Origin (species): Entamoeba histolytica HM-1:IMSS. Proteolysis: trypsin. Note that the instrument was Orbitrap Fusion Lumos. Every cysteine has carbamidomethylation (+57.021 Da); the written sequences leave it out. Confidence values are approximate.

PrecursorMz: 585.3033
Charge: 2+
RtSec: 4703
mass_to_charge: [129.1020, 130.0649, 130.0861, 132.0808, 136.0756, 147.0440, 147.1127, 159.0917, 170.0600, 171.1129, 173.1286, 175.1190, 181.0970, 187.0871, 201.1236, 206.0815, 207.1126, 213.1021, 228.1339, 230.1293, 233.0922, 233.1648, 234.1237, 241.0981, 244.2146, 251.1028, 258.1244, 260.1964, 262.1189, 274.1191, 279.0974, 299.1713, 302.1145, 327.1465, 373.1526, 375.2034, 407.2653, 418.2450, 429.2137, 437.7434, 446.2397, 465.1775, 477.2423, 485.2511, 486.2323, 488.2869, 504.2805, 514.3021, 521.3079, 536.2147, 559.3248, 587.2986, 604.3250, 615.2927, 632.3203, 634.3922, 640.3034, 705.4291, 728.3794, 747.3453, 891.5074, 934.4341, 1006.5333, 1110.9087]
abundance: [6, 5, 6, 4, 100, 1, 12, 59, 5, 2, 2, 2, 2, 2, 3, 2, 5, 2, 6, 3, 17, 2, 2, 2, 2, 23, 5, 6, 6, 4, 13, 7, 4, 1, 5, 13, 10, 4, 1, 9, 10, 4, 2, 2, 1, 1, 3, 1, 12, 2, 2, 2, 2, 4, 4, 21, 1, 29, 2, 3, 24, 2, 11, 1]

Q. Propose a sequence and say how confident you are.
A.
- YDWALNFIK: 0.99

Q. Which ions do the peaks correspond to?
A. 147.1127 is y1; 260.1964 is y2; 407.2653 is y3; 521.3079 is y4; 634.3922 is y5; 705.4291 is y6; 891.5074 is y7; 1006.5333 is y8; 279.0974 is b2; 465.1775 is b3; 536.2147 is b4; 129.1020 is y1-18; 130.0861 is y1-17; 504.2805 is y4-17; 437.7434 is y7-17(2+); 251.1028 is a2; 228.1339 is internal LN; 230.1293 is internal WA-28; 234.1237 is internal NF-28; 258.1244 is internal WA; 262.1189 is internal NF; 274.1191 is internal DW-28; 299.1713 is internal ALN; 302.1145 is internal DW; 373.1526 is internal DWA; 375.2034 is internal LNF; 446.2397 is internal ALNF; 485.2511 is internal WALN; 486.2323 is internal DWAL; 488.2869 is internal LNFI; 136.0756 is Y immonium; 159.0917 is W immonium

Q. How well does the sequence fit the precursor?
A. The error is +0.3 ppm, given a calculated m/z of 585.3031.